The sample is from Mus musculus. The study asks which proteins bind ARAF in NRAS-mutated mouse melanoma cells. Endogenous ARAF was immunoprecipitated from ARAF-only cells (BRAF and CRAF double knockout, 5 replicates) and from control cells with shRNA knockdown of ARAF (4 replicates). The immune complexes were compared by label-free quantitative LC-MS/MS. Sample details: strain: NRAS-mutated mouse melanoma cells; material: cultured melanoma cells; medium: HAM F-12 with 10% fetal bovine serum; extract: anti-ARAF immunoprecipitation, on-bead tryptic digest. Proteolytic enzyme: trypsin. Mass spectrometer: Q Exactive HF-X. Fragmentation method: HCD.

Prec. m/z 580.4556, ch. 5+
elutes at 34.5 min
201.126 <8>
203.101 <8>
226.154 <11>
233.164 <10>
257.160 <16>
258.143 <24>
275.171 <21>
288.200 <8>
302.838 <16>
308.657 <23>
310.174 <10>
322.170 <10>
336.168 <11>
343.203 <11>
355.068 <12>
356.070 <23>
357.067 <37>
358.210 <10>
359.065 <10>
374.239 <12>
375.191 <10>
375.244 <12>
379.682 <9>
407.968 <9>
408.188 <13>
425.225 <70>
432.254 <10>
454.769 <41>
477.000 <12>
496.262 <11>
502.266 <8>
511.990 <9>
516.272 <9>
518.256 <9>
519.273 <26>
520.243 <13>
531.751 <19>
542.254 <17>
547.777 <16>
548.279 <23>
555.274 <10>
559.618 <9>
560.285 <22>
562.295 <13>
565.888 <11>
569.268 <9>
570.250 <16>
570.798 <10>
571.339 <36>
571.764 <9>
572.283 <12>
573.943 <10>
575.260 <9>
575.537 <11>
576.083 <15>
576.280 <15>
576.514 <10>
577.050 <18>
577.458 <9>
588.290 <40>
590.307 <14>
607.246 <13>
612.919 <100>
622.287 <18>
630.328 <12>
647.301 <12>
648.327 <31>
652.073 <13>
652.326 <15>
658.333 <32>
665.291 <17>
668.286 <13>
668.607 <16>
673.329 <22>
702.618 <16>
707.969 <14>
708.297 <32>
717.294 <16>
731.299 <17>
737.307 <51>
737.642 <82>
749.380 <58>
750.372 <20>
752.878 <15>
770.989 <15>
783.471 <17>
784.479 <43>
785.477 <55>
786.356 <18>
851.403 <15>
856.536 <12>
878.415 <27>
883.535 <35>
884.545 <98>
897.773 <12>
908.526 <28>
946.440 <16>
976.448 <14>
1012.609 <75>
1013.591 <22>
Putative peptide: RGPNYTSGYGTNSELSNPSETESERK + a calcium ion in place of two protons (+37.947 Da) (site open), 0.40
Observed mass: 2897.242 Da
Marked peaks:
b6-H2O^2 336.168
y6^2 375.191
b7-H2O^2 379.682
b8-H2O^2 408.188
b4 425.225
y3 432.254
y4-NH3 502.266
y9^2 531.751
precursor-NH3^5 577.050
b5 588.290
y5-H2O 630.328
y5 648.327
y19^3 708.297
y20^3 737.307
y20^3 isotope 737.642
y6 749.380
y21^3 770.989
y7 878.415